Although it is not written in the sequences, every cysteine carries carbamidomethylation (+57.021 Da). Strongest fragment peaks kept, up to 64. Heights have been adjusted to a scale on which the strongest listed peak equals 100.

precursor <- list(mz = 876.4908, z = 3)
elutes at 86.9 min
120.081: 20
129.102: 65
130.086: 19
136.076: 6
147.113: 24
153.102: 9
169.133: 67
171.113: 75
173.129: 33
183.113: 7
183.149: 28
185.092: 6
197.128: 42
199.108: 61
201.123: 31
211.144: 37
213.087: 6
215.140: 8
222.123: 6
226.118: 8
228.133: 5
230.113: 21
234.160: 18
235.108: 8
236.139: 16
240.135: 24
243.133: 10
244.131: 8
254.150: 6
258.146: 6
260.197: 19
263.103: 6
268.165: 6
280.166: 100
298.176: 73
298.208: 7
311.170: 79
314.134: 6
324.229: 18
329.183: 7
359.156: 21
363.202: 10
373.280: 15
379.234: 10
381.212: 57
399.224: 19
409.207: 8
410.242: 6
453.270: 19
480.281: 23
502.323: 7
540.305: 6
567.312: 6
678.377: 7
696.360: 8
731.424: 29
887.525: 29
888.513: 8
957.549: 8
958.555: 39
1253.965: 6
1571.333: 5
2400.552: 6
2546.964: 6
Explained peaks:
y1 +K	147.113
y2 +I	260.197
y3 +L	373.280
y4 +E	502.323
y6 +TQ	731.424
y8 +GV	887.525
y9 +A	958.555
y17++	957.549
b2 +TP	199.108
b3 +V	298.176
b4 +T	399.224
y1-H2O	129.102
y1-NH3	130.086
b3-H2O	280.166
b4-H2O	381.212
b5-H2O	480.281
b6-H2O	567.312
b7-H2O	696.360
a2	171.113
int(PV-CO)	169.133
int(VT-CO)	173.129
int(VT-H2O)	183.113
int(PL-CO)	183.149
int(PV)	197.128
int(VT)	201.123
int(PL)	211.144
int(LE-CO)	215.140
int(AGV)	228.133
int(TQ)	230.113
int(DF-CO)	235.108
int(EK-H2O)	240.135
int(LE)	243.133
int(KD)	244.131
int(EK)	258.146
int(DF)	263.103
int(VTQ-H2O)	311.170
int(SEP)	314.134
int(PLL)	324.229
int(VTQ)	329.183
int(TQE)	359.156
int(EPLL)	453.270
imm. F	120.081
Peptide: TPVTVSEPLLEKDFLAGVTQELIK
Chance of being right: 0.90
Alternative assignments: none close
Modifications: none; Molecular formula: C120H199N27O38; Calculated monoisotopic mass: 2626.4469 Da; Precursor mass error: +1.4 ppm; Share of listed intensity explained: 87%; Bond coverage: 11 of 23; Protein match: DNA repair protein RAD52 homolog (RAD52, P43351); Organism: Homo sapiens; Measured neutral mass: 2626.451 Da

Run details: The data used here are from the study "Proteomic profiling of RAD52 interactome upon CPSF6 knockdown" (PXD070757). Organism of origin: Homo sapiens. The sample: strain: HEK293T; material: cells; treatment: RAD52-FLAG bait; extract: anti-FLAG immunoprecipitation. Protease for the digest: trypsin. Peptides were fragmented with HCD and the spectra were recorded on Q Exactive.